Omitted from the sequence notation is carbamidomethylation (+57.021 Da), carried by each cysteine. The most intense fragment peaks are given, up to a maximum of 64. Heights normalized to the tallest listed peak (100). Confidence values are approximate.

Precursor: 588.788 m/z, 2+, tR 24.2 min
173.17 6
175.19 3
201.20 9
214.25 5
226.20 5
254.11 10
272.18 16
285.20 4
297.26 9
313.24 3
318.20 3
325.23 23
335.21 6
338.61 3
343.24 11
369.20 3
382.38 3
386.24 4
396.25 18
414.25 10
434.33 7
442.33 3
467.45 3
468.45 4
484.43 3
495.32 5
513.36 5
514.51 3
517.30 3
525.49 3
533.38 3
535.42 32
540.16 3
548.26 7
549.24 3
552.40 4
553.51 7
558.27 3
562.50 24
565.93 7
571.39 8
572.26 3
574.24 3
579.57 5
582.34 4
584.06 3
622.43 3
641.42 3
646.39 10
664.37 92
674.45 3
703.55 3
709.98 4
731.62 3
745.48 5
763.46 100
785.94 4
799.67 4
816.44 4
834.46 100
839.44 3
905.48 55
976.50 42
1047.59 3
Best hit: EAAAAVETVCR
Probability: 0.99
Modified residues: only the fixed ones
Calculated monoisotopic mass: 1175.5605 Da
Intensity explained: 77%
Neutral mass: 1175.561 Da
Interpreted peaks: 173.17 -> a2, 175.19 -> y1, 201.20 -> b2, 254.11 -> b3-H2O, 272.18 -> b3, 318.20 -> y2-NH3, 325.23 -> b4-H2O, 335.21 -> y2, 343.24 -> b4, 386.24 -> a5, 396.25 -> b5-H2O, 414.25 -> b5, 434.33 -> y3, 495.32 -> b6-H2O, 513.36 -> b6, 517.30 -> y4-H2O, 535.42 -> y4, 646.39 -> y5-H2O, 664.37 -> y5, 745.48 -> y6-H2O, 763.46 -> y6, 816.44 -> y7-H2O, 834.46 -> y7, 905.48 -> y8, 976.50 -> y9, 1047.59 -> y10

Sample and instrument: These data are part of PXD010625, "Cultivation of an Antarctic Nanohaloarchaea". Sample details: run type: fraction series; organism: Candidatus Nanohaloarchaeum antarcticus with Halorubrum lacusprofundi (enrichment co-culture); material: cells (whole cell protein extract); extract: SDS-PAGE gel slice, in-gel trypsin digest; fraction: gel slice 52-95 kDa. Cleaved with trypsin. The instrument used was Orbitrap Fusion Lumos. Low-resolution MS/MS; allow 0.5 m/z on fragment masses.